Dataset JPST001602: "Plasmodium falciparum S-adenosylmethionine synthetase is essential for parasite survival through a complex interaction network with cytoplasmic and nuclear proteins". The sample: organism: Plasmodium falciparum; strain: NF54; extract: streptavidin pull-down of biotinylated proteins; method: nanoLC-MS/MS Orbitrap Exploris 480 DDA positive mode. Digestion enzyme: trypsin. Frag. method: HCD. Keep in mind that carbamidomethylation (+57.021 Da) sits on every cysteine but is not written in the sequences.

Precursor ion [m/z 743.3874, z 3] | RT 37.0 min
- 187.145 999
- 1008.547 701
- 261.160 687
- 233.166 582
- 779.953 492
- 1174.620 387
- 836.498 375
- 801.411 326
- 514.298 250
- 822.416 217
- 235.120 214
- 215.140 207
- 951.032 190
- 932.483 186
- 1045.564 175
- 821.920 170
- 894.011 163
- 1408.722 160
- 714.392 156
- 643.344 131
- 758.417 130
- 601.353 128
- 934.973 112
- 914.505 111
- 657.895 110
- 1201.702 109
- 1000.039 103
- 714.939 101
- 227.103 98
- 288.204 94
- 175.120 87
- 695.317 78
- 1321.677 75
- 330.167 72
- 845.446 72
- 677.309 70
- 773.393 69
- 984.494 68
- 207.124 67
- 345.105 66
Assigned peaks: {"261.160": "b2+", "233.166": "a2+", "1174.620": "y10+", "801.411": "y7+", "514.298": "y4+", "822.416": "y14++ isotope", "235.120": "internal-PH", "821.920": "y14++", "1408.722": "y12+", "714.392": "y6+", "643.344": "y5+", "934.973": "y16++", "914.505": "y8+", "227.103": "internal-PE", "288.204": "y2+", "175.120": "y1+", "695.317": "internal-PEPHSF", "1321.677": "y11+", "773.393": "y13++", "984.494": "y17++", "207.124": "internal-PH-CO"}
Sequence: LFVPEPHSFPYISAEPELR, probability 0.99
Modifications: none | Theoretical neutral mass: 2227.1314 Da | Mass error: +4.0 ppm | Intensity explained: 48% | Bond coverage: 14 of 18 | Measured neutral mass: 2227.140 Da